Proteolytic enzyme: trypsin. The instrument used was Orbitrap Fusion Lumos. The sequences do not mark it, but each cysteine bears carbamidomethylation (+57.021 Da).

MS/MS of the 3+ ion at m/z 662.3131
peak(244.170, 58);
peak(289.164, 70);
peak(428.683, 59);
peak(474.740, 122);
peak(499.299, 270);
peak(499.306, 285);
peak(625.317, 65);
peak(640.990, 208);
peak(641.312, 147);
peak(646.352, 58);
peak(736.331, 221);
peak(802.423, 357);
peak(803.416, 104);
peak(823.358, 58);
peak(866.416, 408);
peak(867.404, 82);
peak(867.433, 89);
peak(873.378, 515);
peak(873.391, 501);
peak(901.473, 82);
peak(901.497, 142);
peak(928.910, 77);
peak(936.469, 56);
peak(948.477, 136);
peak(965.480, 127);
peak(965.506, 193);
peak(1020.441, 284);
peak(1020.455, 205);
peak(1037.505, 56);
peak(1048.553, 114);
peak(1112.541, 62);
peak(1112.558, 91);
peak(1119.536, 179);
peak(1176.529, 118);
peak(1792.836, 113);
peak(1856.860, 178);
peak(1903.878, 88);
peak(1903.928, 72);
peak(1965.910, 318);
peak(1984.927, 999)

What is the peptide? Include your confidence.
KDDDVYHFVGYM[Oxidation]PIGGR [0.99]

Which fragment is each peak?
289.164 is y3, 428.683 is b7-NH3^2, 474.740 is y9-NH3^2, 499.299 is y5, 625.317 is y11^2, 802.423 is y8-CH4SO, 866.416 is y8, 873.378 is b7, 928.910 is y16^2, 948.477 is y9-NH3, 965.480 is y9, 1020.441 is b8, 1048.553 is y10-CH4SO, 1112.558 is y10, 1176.529 is b10, 1792.836 is b16-H2O, 1856.860 is y16, 1984.927 is prec

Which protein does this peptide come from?
Ubiquitin carboxyl-terminal hydrolase (Uch-L5, Q9XZ61), residues 156 to 172.

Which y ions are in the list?
y3, y5, y8, y9, y10, y11 and y16.